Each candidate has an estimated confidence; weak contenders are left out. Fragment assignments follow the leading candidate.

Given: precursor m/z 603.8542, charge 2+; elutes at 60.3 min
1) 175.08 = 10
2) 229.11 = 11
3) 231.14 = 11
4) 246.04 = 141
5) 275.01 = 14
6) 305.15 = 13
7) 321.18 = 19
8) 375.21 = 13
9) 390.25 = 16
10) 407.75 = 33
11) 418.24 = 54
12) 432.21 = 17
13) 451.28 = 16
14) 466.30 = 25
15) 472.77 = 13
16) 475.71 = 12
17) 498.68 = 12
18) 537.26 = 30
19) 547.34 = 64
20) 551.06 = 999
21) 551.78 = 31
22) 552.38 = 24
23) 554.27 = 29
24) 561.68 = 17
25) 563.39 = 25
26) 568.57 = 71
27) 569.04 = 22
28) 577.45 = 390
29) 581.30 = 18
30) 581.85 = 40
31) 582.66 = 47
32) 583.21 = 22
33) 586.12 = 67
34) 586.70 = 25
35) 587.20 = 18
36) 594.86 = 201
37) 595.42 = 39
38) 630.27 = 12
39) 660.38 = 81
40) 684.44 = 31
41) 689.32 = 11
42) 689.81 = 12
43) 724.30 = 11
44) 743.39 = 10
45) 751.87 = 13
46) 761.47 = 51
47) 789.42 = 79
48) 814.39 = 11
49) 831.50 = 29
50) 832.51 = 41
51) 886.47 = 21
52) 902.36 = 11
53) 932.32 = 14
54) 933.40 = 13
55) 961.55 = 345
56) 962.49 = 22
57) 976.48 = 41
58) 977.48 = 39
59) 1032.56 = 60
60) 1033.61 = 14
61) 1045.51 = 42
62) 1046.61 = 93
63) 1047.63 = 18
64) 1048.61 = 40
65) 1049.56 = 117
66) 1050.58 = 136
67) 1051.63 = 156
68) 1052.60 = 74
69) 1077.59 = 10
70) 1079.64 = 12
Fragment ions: 246.04 = y(2); 418.24 = b(1); 594.86 = prec-H2O++; 660.38 = y(6) or b(3); 761.47 = b(4); 789.42 = y(7); 832.51 = b(5); 961.55 = b(6); 962.49 = b(6) isotope; 1032.56 = b(7); 1033.61 = b(7) isotope
Ranking:
  [+304.2071]-IELTAEAR	99%
Explained intensity: 25% | Bonds covered: 5 of 7 | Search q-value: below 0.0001 | Source protein: Histidine ammonia-lyase (hutH, A0A291QF73) | Protein's organism: Streptomyces formicae | Precursor neutral mass: 1205.694 Da | Residues whose order the peaks leave open: E2-T4

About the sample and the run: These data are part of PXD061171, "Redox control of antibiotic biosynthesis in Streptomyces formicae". Sample source (organism): Streptomyces formicae. Conditions of this sample: material: whole-cell biomass; medium: SFM agar; time: 5 days growth. The digesting enzyme was trypsin. Instrument: Orbitrap Eclipse; fragmentation: CID. Fragment tolerance: 0.5 m/z.